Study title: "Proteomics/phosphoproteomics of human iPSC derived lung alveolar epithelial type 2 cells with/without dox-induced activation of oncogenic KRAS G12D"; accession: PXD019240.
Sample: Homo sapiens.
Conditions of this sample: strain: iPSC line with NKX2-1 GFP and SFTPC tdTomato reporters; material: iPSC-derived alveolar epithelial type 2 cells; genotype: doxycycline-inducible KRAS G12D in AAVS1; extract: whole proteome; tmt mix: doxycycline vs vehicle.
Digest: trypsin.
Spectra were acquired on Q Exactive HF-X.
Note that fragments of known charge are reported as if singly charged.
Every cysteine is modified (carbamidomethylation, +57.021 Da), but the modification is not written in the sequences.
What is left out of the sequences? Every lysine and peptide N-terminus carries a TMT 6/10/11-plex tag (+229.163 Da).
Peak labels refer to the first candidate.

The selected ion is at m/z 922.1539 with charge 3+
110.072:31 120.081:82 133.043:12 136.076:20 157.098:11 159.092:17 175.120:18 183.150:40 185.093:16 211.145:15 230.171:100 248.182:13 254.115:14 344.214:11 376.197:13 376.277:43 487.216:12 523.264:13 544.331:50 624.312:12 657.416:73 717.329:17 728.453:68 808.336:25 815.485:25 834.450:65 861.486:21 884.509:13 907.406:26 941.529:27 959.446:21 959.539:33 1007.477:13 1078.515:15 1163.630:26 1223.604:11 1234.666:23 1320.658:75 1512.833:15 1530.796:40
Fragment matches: 175.120 (y1), 376.197 (y4), 523.264 (y5), 624.312 (y6), 834.450 (y8), 1223.604 (y12), 1320.658 (y13), 1530.796 (y15), 344.214 (b1), 544.331 (b3), 657.416 (b4), 728.453 (b5), 815.485 (b6), 959.539 (b8), 1163.630 (b10), 1234.666 (b11), 884.509 (b7-H2O), 941.529 (b8-H2O), 157.098 (internal PS-CO), 183.150 (internal PL-CO), 185.093 (internal PS), 211.145 (internal PL), 487.216 (internal PSSSQ), 120.081 (imm F), 230.171 (whole tag)
Peptide matches:
* NSILASSGFGAPLPSSSQPLTFGSGR | 0.99
Mods: only the fixed ones; Formula: C119[13C]4H195N32[15N]O39; Mass error: +0.2 ppm; Matched intensity: 74%; Bond coverage: 15 of 25; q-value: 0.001; Taxon: Homo sapiens; Residues the ladder does not order: S2-I3, S7-G8, F9-G10, P12-L13, S15-Q18, P19-L20, G23-G25